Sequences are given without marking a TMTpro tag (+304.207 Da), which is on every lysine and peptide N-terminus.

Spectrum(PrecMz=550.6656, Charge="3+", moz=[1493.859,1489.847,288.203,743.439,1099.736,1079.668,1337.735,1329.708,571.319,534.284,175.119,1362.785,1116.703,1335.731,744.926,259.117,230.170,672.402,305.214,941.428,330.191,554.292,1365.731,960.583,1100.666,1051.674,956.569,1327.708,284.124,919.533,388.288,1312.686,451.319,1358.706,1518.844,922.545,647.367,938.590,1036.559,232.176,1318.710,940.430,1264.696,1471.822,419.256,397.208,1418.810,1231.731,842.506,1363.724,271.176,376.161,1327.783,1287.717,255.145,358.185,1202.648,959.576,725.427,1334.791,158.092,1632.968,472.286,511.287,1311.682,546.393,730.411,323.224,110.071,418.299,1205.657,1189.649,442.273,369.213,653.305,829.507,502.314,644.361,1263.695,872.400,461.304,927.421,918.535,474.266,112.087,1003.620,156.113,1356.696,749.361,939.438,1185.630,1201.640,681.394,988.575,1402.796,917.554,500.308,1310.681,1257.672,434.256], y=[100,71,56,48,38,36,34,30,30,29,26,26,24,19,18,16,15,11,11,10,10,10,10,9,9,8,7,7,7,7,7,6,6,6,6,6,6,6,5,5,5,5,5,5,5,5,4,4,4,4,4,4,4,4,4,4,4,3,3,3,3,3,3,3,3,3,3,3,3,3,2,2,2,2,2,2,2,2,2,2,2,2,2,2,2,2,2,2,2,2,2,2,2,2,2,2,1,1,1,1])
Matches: {"NDLKPGELR": 0.99}
Calculated mass: 1648.9757 Da; Precursor mass error: -0.5 ppm; Explained intensity: 31%; Bond coverage: 7 of 8; Neutral mass: 1648.975 Da; Peptide ends: one end was not made by the enzyme
Peak labels: 175.119 = y1; 288.203 = y2; 474.266 = y4; 571.319 = y5; 1003.620 = y6; 502.314 = y6++; 1116.703 = y7; 1231.731 = y8; 419.256 = b1; 534.284 = b2; 647.367 = b3; 1079.668 = b4; 1362.785 = b7; 158.092 = y1-NH3; 271.176 = y2-NH3; 554.292 = y5-NH3; 1051.674 = a4; 1334.791 = a7; 284.124 = int PGE; 397.208 = int PGEL; 112.087 = R-NH3 immonium; 305.214 = tag ion

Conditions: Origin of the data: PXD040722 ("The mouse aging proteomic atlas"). Organism of origin: Mus musculus. Conditions of this sample: strain: C57BL/6J; genotype: wild type; mixed in run: ages 6, 15, 24 and 30 months. Protease for the digest: trypsin. Instrument | Orbitrap Fusion Lumos.